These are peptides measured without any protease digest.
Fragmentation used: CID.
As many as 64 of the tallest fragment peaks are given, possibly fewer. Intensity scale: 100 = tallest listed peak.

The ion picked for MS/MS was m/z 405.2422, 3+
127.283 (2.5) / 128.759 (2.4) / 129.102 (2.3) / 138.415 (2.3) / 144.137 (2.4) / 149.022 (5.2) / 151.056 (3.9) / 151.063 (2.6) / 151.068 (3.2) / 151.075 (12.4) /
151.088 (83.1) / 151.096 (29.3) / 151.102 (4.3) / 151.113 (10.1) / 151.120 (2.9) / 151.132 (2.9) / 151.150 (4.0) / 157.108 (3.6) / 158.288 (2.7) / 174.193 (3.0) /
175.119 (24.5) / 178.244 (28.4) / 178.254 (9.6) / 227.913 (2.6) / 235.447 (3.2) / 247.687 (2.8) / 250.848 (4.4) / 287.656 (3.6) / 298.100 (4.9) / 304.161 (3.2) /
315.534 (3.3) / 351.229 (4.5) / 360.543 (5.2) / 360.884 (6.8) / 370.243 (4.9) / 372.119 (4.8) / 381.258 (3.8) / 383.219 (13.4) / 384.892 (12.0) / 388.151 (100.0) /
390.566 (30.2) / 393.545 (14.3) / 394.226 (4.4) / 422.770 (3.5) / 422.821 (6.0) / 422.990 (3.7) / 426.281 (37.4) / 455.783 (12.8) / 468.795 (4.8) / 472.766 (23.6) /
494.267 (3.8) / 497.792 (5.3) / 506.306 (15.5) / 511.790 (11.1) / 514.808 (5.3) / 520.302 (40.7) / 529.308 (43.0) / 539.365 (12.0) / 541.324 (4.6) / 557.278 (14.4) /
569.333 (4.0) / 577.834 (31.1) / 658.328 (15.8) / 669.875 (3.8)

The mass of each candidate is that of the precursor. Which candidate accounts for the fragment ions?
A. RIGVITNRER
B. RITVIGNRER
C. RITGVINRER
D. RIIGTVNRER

A, i.e. RIGVITNRER. For the b and y ions, the match counts are 9 for A, 7 for B, 7 for C and 7 for D.

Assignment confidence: confident
Fragment assignments:
y1+	175.119
y2+	304.161
y4++	287.656
y8++	472.766
y9++	529.308
b4+	426.281
b5+	539.365
b8++	455.783
b9++	520.302
y1-H2O+	157.108
y4-NH3+	557.278
y5-NH3+	658.328
b9-NH3++	511.790